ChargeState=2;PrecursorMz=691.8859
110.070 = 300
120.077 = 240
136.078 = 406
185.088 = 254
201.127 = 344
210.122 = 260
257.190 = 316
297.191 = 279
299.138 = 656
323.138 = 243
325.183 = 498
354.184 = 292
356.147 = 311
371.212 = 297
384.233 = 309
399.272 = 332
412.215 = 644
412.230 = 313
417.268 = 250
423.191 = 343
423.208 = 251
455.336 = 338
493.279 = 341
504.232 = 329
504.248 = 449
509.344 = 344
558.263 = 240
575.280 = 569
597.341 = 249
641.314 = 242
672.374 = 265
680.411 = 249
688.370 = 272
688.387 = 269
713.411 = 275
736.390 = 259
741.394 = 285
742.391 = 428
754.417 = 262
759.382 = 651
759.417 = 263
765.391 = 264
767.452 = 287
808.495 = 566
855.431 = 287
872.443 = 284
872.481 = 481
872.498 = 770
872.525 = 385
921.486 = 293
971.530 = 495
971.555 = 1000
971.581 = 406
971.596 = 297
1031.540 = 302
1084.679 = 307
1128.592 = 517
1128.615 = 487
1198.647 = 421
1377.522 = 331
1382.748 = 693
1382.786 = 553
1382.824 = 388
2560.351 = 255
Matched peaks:
m/z 504.248: y5
m/z 575.280: y6 +A
m/z 688.370: y7 +L
m/z 759.417: y8 +A
m/z 872.481: y9 +I
m/z 971.555: y10 +V
m/z 1084.679: y11 +I
m/z 1198.647: y12 +N
m/z 185.088: b2 +SP
m/z 299.138: b3 +N
m/z 412.215: b4 +I
m/z 808.495: b8
m/z 558.263: y6-NH3
m/z 741.394: y8-H2O
m/z 742.391: y8-NH3
m/z 371.212: y8-H2O^2+
m/z 855.431: y9-NH3
m/z 493.279: b5-H2O
m/z 1382.786: parent
m/z 325.183: internal-PNI
First choice: SPNIVIALAGNKAD
Assignment confidence: confident, 99%
Modified residues: none; Calculated mass: 1381.7565 Da; Mass error: +0.5 ppm; Share of listed intensity explained: 37%; Source protein: Ras-related protein Rab-5C (RAB5C, P51148); Protein positions: 124-137

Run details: Sample from Homo sapiens. Sample conditions: run type: fraction series; strain: IHW09013; material: HLA-homozygous B lymphoblastoid cells; medium: RPMI with 15% fetal bovine serum and sodium pyruvate; extract: HLA-DQ-bound peptides (SPVL3 antibody affinity eluate); fraction: RP-HPLC fraction 22. The spectra come from peptides that were not subjected to protease digestion. The instrument in this experiment was TripleTOF 5600.